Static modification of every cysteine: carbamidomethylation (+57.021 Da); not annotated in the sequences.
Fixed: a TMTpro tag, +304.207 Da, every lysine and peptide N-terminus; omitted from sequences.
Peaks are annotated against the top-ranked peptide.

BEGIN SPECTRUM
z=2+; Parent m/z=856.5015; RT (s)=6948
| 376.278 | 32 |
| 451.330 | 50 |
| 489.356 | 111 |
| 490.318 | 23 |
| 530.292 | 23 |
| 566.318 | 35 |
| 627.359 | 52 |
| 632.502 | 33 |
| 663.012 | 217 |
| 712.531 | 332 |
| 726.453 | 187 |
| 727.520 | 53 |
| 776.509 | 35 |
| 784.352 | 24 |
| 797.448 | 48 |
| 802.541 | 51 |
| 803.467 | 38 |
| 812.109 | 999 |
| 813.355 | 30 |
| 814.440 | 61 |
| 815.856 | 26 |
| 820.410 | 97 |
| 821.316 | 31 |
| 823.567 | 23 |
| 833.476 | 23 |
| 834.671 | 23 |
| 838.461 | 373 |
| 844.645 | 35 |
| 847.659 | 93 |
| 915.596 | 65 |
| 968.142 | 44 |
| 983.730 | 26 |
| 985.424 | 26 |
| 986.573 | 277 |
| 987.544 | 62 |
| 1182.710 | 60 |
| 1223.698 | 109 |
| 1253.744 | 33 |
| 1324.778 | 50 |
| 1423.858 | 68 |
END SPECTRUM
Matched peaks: y6 = 530.292 | y9 +APV = 797.448 | b7 = 986.573 | b9 +PV = 1182.710 | b10 +A = 1253.744 | b11 +A = 1324.778 | b12 +V = 1423.858
Peptide: AIPDLTAPVAAVQAA - very strong, 99%
Elemental formula: C71[13C]7H131N17[15N]2O23; Calculated mass: 1710.9841 Da; Explained intensity: 14%; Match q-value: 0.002; Source protein: Vinculin (Vcl, P85972); Species: Rattus norvegicus; Neutral mass: 1710.988 Da; Residues whose order the peaks leave open: A1-T6, P8-V9, Q13-A15

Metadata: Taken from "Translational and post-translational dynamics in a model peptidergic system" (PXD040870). Source species: Rattus norvegicus. Recorded for this sample: strain: Sprague Dawley; material: supraoptic nucleus (neuronal cell bodies); group: treatments mixed within TMT plex: control and 48 h water deprivation; fraction: 12. Protein digestion was performed with trypsin. Spectra were acquired by CID fragmentation; the instrument was Orbitrap Fusion Lumos.